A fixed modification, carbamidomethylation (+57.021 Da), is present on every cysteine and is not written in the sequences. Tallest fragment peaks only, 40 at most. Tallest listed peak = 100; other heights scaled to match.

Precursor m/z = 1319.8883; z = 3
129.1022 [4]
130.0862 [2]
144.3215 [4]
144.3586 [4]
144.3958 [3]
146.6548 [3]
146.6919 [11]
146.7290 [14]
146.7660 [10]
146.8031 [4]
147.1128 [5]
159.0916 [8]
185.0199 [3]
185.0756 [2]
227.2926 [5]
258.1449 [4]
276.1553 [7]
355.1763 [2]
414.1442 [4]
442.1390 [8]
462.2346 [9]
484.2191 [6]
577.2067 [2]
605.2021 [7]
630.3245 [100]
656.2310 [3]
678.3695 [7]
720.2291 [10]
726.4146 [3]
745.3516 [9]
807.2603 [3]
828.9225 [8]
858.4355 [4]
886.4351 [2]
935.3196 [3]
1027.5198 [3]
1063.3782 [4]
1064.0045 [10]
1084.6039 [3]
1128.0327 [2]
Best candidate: (ac)-M(ox)DHYDSQQTNDYM(ox)QPEEDWDRDLLLDPAWEK
P(correct): 99%
PTMs: acetylation on the N-terminus, oxidation on M1 and oxidation on M13
Chemical formula: C170H241N43O63S2
Explained intensity: 78%
Taxon: Homo sapiens
Peak annotations: 147.1128 y1, 276.1553 y2, 462.2346 y3, 630.3245 y5, 745.3516 y6, 858.4355 y7, 1084.6039 y9, 678.3695 y11++, 828.9225 y13++, 886.4351 y14++, 1064.0045 y17++, 1128.0327 y18++, 442.1390 b3, 605.2021 b4, 720.2291 b5, 807.2603 b6, 935.3196 b7, 1063.3782 b8, 129.1022 y1-H2O, 130.0862 y1-NH3, 258.1449 y2-H2O, 656.2310 b5-CH4SO, 414.1442 a3, 577.2067 a4, 355.1763 internal PAW, 484.2191 internal PAWE, 159.0916 imm(W)

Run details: This one is from Homo sapiens. The digesting enzyme was trypsin. Setup: Orbitrap Exploris 480, HCD.